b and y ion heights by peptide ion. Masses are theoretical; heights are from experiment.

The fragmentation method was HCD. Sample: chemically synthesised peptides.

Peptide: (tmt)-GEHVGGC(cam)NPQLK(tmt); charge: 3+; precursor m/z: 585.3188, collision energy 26
```text
(277.15 7) <b(3)++>
(326.68 5) <b(4)++>
(355.20 8) <b(5)++>
(357.74 80) <y(4)++>
(376.28 35) <y(1)>
(383.71 8) <b(6)++>
(414.76 9) <y(5)++>
(463.72 26) <b(7)++>
(489.36 35) <y(2)>
(520.74 100) <b(8)++>
(523.29 17) <y(7)++>
(551.80 4) <y(8)++>
(553.29 25) <b(3)>
(569.27 13) <b(9)++>
(601.33 7) <y(9)++>
(617.42 13) <y(3)>
(633.30 36) <b(10)++>
(652.36 9) <b(4)>
(689.84 9) <b(11)++>
(709.38 5) <b(5)>
(714.47 73) <y(4)>
(766.40 5) <b(6)>
(828.51 12) <y(5)>
(926.44 8) <b(7)>
(1040.48 35) <b(8)>
(1102.59 3) <y(8)>
```

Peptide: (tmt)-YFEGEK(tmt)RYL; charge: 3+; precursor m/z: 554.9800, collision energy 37
```text
(132.10 10) <y(1)>
(295.17 22) <y(2)>
(393.23 54) <b(1)>
(404.77 100) <y(4)++>
(451.27 8) <y(3)>
(469.29 3) <y(5)++>
(497.80 92) <y(6)++>
(540.30 62) <b(2)>
(562.32 9) <y(7)++>
(606.84 46) <b(6)++>
(635.85 33) <y(8)++>
(669.34 53) <b(3)>
(726.37 26) <b(4)>
(855.41 32) <b(5)>
(994.59 3) <y(6)>
```

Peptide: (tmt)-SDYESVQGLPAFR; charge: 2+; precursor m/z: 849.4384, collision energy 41
```text
(175.12 70) <y(1)>
(317.20 20) <b(1)>
(322.19 10) <y(2)>
(393.22 4) <y(3)>
(432.23 100) <b(2)>
(490.28 49) <y(4)>
(595.29 23) <b(3)>
(603.36 9) <y(5)>
(660.38 17) <y(6)>
(724.34 47) <b(4)>
(788.44 13) <y(7)>
(811.37 55) <b(5)>
(887.51 7) <y(8)>
(910.44 22) <b(6)>
(974.54 25) <y(9)>
(1038.49 16) <b(7)>
(1095.52 26) <b(8)>
(1103.58 6) <y(10)>
(1208.60 5) <b(9)>
(1266.65 26) <y(11)>
(1381.67 3) <y(12)>
```

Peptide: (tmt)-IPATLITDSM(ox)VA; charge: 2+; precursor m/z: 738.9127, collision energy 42
```text
(189.12 5) <y(2)>
(336.16 1) <y(3)>
(343.25 63) <b(1)>
(440.31 2) <b(2)>
(511.34 12) <b(3)>
(612.39 64) <b(4)>
(725.48 100) <b(5)>
(838.56 26) <b(6)>
(939.61 3) <b(7)>
(1054.63 5) <b(8)>
(1141.67 2) <b(9)>
```